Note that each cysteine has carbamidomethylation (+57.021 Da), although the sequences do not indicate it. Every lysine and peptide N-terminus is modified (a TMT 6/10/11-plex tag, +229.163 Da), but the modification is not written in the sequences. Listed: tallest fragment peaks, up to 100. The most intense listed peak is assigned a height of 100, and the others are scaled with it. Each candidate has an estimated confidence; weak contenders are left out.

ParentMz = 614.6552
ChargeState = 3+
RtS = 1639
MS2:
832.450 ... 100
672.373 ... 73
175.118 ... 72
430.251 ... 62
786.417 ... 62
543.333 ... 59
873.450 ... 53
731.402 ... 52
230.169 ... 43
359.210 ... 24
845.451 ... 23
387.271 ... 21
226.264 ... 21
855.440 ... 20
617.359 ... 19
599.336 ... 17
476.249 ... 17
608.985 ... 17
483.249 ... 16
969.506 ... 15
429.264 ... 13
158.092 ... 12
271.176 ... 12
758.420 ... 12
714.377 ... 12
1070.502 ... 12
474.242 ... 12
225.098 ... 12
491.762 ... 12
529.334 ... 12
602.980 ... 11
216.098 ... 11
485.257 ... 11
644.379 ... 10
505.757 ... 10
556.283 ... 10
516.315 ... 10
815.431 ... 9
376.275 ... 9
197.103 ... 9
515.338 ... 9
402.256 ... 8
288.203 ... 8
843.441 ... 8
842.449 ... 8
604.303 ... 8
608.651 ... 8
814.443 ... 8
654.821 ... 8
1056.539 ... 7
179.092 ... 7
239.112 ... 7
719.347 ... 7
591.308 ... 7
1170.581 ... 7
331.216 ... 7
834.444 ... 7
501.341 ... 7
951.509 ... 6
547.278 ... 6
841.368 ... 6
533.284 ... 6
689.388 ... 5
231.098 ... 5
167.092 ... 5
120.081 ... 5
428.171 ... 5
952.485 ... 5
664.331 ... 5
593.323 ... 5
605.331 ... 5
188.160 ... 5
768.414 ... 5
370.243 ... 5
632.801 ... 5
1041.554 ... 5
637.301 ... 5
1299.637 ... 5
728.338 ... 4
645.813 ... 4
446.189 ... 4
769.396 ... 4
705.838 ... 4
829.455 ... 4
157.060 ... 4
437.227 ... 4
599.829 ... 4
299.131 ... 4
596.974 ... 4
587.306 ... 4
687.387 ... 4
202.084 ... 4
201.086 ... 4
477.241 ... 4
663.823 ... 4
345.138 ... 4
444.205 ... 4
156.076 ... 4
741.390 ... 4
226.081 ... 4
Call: EALENSHTNTEVLR, 99%
Calculated mass: 1840.9482 Da; Precursor mass error: -2.4 ppm; Explained intensity: 77%; Bonds covered: 13 of 13; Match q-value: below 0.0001; Protein's organism: Homo sapiens; Neutral mass: 1840.944 Da
Ions assigned: 832.45: y7 | 672.37: b4 | 175.12: y1 | 430.25: b2 | 786.42: b5 | 543.33: b3 | 873.45: b6 | 731.40: y6 | 230.17: cleaved tag | 359.21: b1 | 845.45: a6 | 387.27: y3 | 855.44: b6-H2O | 617.36: y5 | 476.25: y8-H2O^2 | 608.99: prec-NH3^3 | 969.51: y8 | 158.09: y1-NH3 | 271.18: y2-NH3 | 758.42: a5 | 714.38: y6-NH3 | 225.10: int. SH | 216.10: int. TN | 485.26: y8^2 | 644.38: a4 | 505.76: b7^2 | 556.28: b8^2 | 516.32: y4 | 815.43: y7-NH3 | 197.10: int. SH-CO | 515.34: a3 | 402.26: a2 | 288.20: y2 | 604.30: b9-H2O^2 | 608.65: prec-H2O^3 | 814.44: y7-H2O | 654.82: b10-H2O^2 | 1056.54: y9 | 239.11: int. HT | 719.35: b11-H2O^2 | 1170.58: y10 | 331.22: a1 | 547.28: b8-H2O^2 | 231.10: int. TE | 952.49: y8-NH3 | 664.33: b10^2 13C | 768.41: b5-H2O | 370.24: y3-NH3 | 1299.64: y11 | 728.34: b11^2 | 446.19: int. TNTE | 769.40: b5-NH3 | 663.82: b10^2 | 345.14: int. NTE | 444.21: int. LENS

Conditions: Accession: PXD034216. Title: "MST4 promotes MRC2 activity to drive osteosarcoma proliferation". Origin (species): Homo sapiens. Experimental condition: strain: SaOS-2; material: osteosarcoma cells; tmt mix: MST4 overexpression and empty vector control, three replicates each. Protein cleavage by trypsin. Measured on Orbitrap Fusion (HCD).